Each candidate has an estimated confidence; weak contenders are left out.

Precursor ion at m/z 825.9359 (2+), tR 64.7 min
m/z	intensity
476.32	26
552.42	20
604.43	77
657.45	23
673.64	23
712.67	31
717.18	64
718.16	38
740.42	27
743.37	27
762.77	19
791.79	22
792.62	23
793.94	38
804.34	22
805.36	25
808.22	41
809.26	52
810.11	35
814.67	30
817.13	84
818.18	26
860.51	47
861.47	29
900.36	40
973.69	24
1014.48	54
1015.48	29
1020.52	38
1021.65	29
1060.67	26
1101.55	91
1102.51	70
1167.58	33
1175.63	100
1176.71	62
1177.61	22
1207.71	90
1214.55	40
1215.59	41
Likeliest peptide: AFSGLN[Deamidated]SLEQLTLEK
Conf.: fair
Measured neutral mass: 1649.857 Da
Explained peaks:
476.32	26	b5
552.42	20	?
604.43	77	?
657.45	23	?
673.64	23	y12++
712.67	31	?
717.18	64	y13++
718.16	38	?
740.42	27	?
743.37	27	?
762.77	19	?
791.79	22	?
792.62	23	?
793.94	38	?
804.34	22	?
805.36	25	?
808.22	41	?
809.26	52	?
810.11	35	?
814.67	30	?
817.13	84	prec-H2O++
818.18	26	?
860.51	47	y7
861.47	29	y7 isotope
900.36	40	?
973.69	24	y8
1014.48	54	?
1015.48	29	?
1020.52	38	?
1021.65	29	?
1060.67	26	y9
1101.55	91	?
1102.51	70	?
1167.58	33	?
1175.63	100	y10
1176.71	62	y10 isotope
1177.61	22	?
1207.71	90	?
1214.55	40	?
1215.59	41	?

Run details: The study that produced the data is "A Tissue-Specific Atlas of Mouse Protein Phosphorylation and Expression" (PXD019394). In terms of species, the sample is from Mus musculus. Sample conditions: run type: fraction series; material: brain; extract: whole proteome, in-gel tryptic digest; fraction: 5. The proteins had been digested by trypsin. Instrument: LTQ Orbitrap (fragmentation by CID). Fragment tolerance: 0.5 m/z.